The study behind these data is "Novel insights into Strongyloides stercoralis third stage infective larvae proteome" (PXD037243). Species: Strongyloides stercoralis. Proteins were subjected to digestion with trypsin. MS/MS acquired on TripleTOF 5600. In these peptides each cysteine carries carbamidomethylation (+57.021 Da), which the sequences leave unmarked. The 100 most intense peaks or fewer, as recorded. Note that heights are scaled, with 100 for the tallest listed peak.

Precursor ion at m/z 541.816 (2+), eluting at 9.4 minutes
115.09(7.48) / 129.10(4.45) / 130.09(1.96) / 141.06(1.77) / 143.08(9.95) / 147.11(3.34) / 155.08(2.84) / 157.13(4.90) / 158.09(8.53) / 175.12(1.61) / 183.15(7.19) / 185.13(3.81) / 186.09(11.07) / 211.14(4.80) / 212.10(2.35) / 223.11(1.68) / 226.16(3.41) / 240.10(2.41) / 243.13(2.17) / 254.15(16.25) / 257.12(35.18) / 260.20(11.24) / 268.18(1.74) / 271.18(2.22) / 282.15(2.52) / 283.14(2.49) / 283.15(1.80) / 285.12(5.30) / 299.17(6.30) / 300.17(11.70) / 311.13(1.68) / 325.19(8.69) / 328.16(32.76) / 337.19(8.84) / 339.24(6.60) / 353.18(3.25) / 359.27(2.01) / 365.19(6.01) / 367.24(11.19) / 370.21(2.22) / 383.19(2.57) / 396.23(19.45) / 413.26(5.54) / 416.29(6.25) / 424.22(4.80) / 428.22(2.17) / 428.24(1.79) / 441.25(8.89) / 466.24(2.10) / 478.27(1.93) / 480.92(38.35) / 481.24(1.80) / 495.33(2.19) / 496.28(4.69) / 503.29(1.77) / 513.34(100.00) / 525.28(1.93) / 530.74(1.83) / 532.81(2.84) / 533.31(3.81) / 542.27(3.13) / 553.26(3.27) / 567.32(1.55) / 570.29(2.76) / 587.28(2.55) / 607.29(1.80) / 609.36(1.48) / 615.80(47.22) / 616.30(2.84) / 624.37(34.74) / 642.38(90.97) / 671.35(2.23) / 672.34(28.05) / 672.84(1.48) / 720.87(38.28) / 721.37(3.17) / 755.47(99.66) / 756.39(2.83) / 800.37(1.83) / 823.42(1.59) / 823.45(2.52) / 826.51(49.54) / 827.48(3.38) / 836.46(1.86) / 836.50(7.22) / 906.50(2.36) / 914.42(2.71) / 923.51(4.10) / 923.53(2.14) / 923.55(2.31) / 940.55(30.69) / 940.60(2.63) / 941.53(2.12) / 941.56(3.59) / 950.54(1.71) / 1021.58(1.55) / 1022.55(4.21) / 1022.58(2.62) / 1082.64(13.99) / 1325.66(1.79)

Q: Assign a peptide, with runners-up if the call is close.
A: AANAIEPGVIK
Confidence in the match: very strong

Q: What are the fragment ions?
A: y1 (147.11) | y2 (260.20) | y3 (359.27) | y4 (416.29) | y5 (513.34) | y6 (642.38) | y7 (755.47) | y8 (826.51) | y9 (940.55) | b2 (143.08) | b3 (257.12) | b4 (328.16) | b5 (441.25) | b6 (570.29) | b9 (823.42) | y1-NH3 (130.09) | y6-H2O (624.37) | y9-NH3 (923.51) | b3-NH3 (240.10) | b4-NH3 (311.13) | b5-NH3 (424.22) | b6-NH3 (553.26) | a2 (115.09) | a4 (300.17) | a5 (413.26) | precursor-H2O++ (532.81) | precursor-NH3++ (533.31) | PG internal (155.08) | AI-CO internal (157.13) | AN-CO internal (158.09) | AI internal (185.13) | AN internal (186.09) | PGV internal (254.15) | NAI internal (299.17) | PGVI internal (367.24) | ANAI internal (370.21) | EPGV internal (383.19) | NAIE internal (428.22)

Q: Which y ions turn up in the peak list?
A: y1, y2, y3, y4, y5, y6, y7, y8 and y9.